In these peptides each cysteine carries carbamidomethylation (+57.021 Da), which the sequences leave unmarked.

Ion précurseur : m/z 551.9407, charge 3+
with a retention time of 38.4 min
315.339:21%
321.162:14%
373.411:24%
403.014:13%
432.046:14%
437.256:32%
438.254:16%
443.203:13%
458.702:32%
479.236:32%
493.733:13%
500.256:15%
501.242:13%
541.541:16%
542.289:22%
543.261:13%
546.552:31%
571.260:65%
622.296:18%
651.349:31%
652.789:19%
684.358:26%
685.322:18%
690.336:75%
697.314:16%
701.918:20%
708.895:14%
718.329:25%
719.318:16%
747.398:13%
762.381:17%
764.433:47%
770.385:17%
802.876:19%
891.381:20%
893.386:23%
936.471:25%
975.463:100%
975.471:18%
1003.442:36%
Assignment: GGGDRQFN(deam)GLVDVYR, 90%
Molecular formula: C71H108N22O24; Monoisotopic mass: 1652.7907 Da; Precursor mass error: +5.8 ppm; Bond coverage: 8 of 14; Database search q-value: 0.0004
Explained peaks:
- y(3), 437.256
- b(5), 443.203
- b(11)-NH3++, 543.261
- b(6), 571.260
- y(5), 651.349
- y(11)++, 684.358
- a(7), 690.336
- b(7), 718.329
- y(6)-NH3, 747.398
- y(6), 764.433
- y(13)++, 770.385
- y(8), 936.471

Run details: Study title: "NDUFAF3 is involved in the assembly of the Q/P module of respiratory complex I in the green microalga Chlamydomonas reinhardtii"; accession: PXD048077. Sample organism: Chlamydomonas reinhardtii. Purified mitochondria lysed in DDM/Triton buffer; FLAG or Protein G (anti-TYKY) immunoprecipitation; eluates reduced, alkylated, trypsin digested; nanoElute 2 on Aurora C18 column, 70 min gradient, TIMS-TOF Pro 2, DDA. Proteolysis: trypsin. Instrument for these spectra: Q Exactive.